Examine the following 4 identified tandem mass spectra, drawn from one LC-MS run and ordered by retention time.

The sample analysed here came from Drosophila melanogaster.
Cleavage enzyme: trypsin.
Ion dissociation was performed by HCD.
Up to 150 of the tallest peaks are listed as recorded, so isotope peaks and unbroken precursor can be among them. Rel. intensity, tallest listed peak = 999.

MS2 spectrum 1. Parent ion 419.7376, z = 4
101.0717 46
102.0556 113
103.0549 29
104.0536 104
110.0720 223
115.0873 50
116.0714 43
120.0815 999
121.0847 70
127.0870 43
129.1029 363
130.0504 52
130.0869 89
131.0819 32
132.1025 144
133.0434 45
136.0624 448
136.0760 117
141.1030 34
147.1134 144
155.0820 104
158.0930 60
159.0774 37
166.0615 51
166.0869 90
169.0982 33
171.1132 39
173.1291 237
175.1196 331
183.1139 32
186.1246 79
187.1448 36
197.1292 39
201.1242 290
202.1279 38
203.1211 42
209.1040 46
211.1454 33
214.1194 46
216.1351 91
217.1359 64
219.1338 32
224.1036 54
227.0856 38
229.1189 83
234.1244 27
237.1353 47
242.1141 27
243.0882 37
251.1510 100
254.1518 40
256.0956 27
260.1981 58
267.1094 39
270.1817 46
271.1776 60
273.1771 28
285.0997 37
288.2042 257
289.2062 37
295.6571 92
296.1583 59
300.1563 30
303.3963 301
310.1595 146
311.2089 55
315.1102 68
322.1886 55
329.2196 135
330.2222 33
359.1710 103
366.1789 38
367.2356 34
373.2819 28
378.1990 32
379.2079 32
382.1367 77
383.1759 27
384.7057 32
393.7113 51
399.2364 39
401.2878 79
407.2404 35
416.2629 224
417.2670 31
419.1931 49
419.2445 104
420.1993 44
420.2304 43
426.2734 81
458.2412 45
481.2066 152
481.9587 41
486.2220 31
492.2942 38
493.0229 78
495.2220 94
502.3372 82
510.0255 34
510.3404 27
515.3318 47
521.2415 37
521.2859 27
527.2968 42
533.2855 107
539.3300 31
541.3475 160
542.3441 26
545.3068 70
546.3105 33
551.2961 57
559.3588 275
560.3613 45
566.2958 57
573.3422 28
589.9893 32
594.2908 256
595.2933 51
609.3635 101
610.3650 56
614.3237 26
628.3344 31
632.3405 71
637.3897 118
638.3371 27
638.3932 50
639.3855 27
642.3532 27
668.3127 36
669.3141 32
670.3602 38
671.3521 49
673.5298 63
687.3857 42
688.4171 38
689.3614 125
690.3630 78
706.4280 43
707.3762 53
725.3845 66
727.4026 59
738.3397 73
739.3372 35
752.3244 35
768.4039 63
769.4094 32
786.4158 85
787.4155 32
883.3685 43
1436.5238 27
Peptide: SKIPFNVTPGSEQIR isolated at M+3 (confidence 90%)
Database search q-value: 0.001
Taxon: Drosophila melanogaster
Neutral mass: 1674.921 Da (M+3 peak)
Peak assignments:
175.1196,y1
288.2042,y2
416.2629,y3
545.3068,y4
632.3405,y5
689.3614,y6
786.4158,y7
393.7113,y7(2+)
216.1351,b2
329.2196,b3
426.2734,b4
573.3422,b5
687.3857,b6
158.0930,y1-17
271.1776,y2-17
399.2364,y3-17
527.2968,y4-18
614.3237,y5-18
671.3521,y6-18
768.4039,y7-18
384.7057,y7-18(2+)
311.2089,b3-18
670.3602,b6-17
224.1036,internal PGS-18
242.1141,internal PGS
359.1710,internal PFN
458.2412,internal PFNV
101.0717,imm(Q)
102.0556,imm(E)
120.0815,imm(F)
121.0847,imm(F) M+1
289.2062,y2 M+1
330.2222,b3 M+1
417.2670,y3 M+1
546.3105,y4 M+1
690.3630,y6 M+1
769.4094,y7-18 M+1
787.4155,y7 M+1

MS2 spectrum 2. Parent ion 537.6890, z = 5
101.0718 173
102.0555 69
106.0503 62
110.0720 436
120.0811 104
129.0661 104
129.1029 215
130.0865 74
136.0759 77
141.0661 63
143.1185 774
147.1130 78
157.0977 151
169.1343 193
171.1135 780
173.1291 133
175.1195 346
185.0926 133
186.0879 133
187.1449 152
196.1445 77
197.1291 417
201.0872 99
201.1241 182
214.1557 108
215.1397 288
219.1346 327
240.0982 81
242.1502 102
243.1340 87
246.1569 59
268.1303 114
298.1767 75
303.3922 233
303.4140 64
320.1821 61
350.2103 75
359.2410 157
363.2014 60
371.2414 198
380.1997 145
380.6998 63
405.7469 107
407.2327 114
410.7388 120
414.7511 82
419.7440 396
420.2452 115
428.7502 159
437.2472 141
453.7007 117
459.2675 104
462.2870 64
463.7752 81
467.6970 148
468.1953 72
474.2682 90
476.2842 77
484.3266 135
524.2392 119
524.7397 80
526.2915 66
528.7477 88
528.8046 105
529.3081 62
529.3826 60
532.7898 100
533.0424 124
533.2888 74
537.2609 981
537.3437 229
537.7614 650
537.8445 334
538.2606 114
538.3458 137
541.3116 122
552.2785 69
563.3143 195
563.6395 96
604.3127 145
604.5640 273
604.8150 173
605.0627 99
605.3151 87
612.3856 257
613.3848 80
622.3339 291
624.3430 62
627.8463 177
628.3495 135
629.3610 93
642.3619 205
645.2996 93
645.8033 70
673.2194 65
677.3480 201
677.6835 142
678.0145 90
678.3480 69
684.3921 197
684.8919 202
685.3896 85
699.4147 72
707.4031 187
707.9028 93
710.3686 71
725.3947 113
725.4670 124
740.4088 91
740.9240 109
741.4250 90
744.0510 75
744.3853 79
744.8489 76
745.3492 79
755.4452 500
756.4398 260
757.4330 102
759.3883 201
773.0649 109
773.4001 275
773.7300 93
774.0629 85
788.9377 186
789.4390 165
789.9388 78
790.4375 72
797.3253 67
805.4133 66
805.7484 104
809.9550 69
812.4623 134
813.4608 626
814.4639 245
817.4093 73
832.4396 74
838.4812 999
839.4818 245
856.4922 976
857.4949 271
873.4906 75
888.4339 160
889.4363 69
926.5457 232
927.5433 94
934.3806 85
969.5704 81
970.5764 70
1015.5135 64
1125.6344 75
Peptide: VAVPSTVHC[Carbamidomethyl]DHLIEAQIGGPKDLAR isolated at M+1 (confidence 99%)
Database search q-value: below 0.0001
Taxon: Drosophila melanogaster
Neutral mass: 2683.409 Da (M+1 peak)
Peak assignments:
175.1195,y1
246.1569,y2
359.2410,y3
474.2682,y4
699.4147,y6
350.2103,y6(2+)
813.4608,y8
407.2327,y8(2+)
926.5457,y9
463.7752,y9(2+)
1125.6344,y11
627.8463,y12(2+)
684.3921,y13(2+)
740.9240,y14(2+)
1015.5135,y18(2+)
677.3480,y18(3+)
710.3686,y19(3+)
744.0510,y20(3+)
773.0649,y21(3+)
805.4133,y22(3+)
171.1135,b2
143.1185,a2
101.0718,imm(Q)
102.0555,imm(E)
110.0720,imm(H)
628.3495,y12(2+) M+1
677.6835,y18(3+) M+1
678.0145,y18(3+) M+2
678.3480,y18(3+) M+3
684.8919,y13(2+) M+1
685.3896,y13(2+) M+2
741.4250,y14(2+) M+1
744.3853,y20(3+) M+1
773.4001,y21(3+) M+1
773.7300,y21(3+) M+2
774.0629,y21(3+) M+3
805.7484,y22(3+) M+1
814.4639,y8 M+1
927.5433,y9 M+1

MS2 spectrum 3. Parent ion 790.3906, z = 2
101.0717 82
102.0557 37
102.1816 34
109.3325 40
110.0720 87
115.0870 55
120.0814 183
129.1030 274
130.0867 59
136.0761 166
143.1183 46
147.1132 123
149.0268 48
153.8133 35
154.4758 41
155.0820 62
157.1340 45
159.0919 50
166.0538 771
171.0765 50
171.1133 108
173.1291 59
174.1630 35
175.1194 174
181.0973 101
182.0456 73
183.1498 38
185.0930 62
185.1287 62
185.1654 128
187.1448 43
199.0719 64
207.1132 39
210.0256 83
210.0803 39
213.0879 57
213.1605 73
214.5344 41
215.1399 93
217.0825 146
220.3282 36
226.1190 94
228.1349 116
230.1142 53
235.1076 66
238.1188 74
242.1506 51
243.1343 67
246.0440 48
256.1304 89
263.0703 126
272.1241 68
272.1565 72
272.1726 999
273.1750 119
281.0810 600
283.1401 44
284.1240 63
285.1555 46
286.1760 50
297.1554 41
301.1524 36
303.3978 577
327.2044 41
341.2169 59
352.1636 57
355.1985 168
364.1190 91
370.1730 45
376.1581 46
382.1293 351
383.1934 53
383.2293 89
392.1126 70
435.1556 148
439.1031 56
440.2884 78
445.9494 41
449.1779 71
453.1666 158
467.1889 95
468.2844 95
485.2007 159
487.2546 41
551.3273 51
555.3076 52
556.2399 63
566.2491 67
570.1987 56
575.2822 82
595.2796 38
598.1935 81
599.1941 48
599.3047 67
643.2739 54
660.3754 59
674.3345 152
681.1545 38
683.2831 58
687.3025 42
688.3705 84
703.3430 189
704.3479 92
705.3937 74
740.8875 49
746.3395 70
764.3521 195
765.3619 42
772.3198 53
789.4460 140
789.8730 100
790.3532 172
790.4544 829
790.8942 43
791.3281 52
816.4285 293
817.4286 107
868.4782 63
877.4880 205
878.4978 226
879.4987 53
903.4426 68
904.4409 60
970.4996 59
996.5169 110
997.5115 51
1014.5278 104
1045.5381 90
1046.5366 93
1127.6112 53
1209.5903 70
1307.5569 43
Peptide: IPSAVGYQPTLATDM[Oxidation] (confidence 99%)
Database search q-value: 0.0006
Neutral mass: 1578.767 Da
Peak assignments:
166.0538,y1
281.0810,y2
382.1293,y3
453.1666,y4
566.2491,y5
764.3521,y7
468.2844,b5
688.3705,b7
816.4285,b8
1014.5278,b10
1127.6112,b11
102.0557,y1-64
217.0825,y2-64
263.0703,y2-18
364.1190,y3-18
435.1556,y4-18
746.3395,y7-18
996.5169,b10-18
183.1498,a2
440.2884,a5
660.3754,a7
228.1349,internal AVG
238.1188,internal PSA-18
256.1304,internal PSA
286.1760,internal TLA
355.1985,internal PSAV
383.2293,internal PTLA
575.2822,internal PSAVGY
599.3047,internal PTLATD
101.0717,imm(Q)
136.0761,imm(Y)
765.3619,y7 M+1
817.4286,b8 M+1
997.5115,b10-18 M+1

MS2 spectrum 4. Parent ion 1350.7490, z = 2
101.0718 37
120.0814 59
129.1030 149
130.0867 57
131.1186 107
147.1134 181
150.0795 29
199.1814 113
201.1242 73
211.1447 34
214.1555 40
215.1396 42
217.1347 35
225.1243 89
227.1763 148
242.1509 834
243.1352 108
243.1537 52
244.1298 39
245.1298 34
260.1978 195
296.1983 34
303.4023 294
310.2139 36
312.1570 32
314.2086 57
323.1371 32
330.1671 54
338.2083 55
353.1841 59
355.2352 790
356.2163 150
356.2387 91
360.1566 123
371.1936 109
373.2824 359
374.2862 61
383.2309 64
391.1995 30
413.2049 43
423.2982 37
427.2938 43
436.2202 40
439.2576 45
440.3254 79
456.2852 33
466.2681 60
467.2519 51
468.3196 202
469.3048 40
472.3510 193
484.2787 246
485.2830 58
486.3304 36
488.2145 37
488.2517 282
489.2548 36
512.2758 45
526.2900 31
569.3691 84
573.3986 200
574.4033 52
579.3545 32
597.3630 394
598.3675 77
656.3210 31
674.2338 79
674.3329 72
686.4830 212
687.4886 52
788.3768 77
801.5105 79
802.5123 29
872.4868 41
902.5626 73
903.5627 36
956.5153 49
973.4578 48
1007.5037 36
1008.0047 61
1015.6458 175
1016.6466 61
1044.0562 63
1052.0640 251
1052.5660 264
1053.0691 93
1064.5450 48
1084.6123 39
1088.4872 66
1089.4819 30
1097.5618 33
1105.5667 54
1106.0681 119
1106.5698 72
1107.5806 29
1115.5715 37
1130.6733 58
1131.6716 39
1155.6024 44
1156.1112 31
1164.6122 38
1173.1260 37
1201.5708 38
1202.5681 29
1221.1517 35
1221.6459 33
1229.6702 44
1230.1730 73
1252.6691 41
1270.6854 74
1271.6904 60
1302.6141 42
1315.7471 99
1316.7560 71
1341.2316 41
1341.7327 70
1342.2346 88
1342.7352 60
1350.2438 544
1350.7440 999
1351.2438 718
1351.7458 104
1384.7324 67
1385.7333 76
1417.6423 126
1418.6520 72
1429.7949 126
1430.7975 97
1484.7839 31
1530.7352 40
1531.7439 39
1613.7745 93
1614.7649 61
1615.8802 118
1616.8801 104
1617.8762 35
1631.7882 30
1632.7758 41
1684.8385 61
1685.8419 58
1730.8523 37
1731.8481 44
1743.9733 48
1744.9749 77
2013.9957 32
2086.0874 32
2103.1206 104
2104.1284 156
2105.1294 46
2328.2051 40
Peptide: LQLLEPFDKWNGQDLTDLTVLIK isolated at M+1 (confidence 99%)
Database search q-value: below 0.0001
Taxon: Drosophila melanogaster
Neutral mass: 2699.483 Da (M+1 peak)
Peak assignments:
147.1134,y1
260.1978,y2
373.2824,y3
472.3510,y4
573.3986,y5
686.4830,y6
801.5105,y7
902.5626,y8
1015.6458,y9
1130.6733,y10
1315.7471,y12
1429.7949,y13
1615.8802,y14
1743.9733,y15
872.4868,y15(2+)
2103.1206,y18
1052.0640,y18(2+)
1173.1260,y20(2+)
1229.6702,y21(2+)
242.1509,b2
355.2352,b3
468.3196,b4
597.3630,b5
956.5153,b8
1084.6123,b9
1270.6854,b10
1384.7324,b11
1684.8385,b14
2013.9957,b17
1007.5037,b17(2+)
129.1030,y1-18
130.0867,y1-17
2086.0874,y18-17
2328.2051,y20-17
1164.6122,y20-17(2+)
1221.1517,y21-17(2+)
225.1243,b2-17
338.2083,b3-17
579.3545,b5-18
1252.6691,b10-18
1105.5667,b19-18(2+)
214.1555,a2
440.3254,a4
569.3691,a5
1341.2316,precursor-18(2+)
1350.2438,precursor(2+)
199.1814,internal LL-28
201.1242,internal TV
215.1396,internal LT
217.1347,internal PF-28
227.1763,internal LL
243.1352,internal LE
244.1298,internal DK
245.1298,internal PF
296.1983,internal LTV-18
312.1570,internal DLT-18
314.2086,internal LTV
330.1671,internal DLT
356.2163,internal LLE
360.1566,internal PFD
391.1995,internal FDK
427.2938,internal LTVL
484.2787,internal QLLE
488.2517,internal PFDK
674.3329,internal PFDKW
788.3768,internal PFDKWN
101.0718,imm(Q)
120.0814,imm(F)
243.1537,b2 M+1
356.2387,b3 M+1
374.2862,y3 M+1
485.2830,internal QLLE M+1
489.2548,internal PFDK M+1
574.4033,y5 M+1
598.3675,b5 M+1
687.4886,y6 M+1
802.5123,y7 M+1
903.5627,y8 M+1
1008.0047,b17(2+) M+1
1016.6466,y9 M+1
1052.5660,y18(2+) M+1
1053.0691,y18(2+) M+2
1106.0681,b19-18(2+) M+1
1106.5698,b19-18(2+) M+2
1131.6716,y10 M+1
1221.6459,y21-17(2+) M+1
1230.1730,y21(2+) M+1
1271.6904,b10 M+1
1316.7560,y12 M+1
1341.7327,precursor-18(2+) M+1
1342.2346,precursor-18(2+) M+2
1342.7352,precursor-18(2+) M+3
1350.7440,precursor(2+) M+1
1351.2438,precursor(2+) M+2
1351.7458,precursor(2+) M+3
1385.7333,b11 M+1
1430.7975,y13 M+1
1616.8801,y14 M+1
1617.8762,y14 M+2
1685.8419,b14 M+1
1744.9749,y15 M+1
2104.1284,y18 M+1
2105.1294,y18 M+2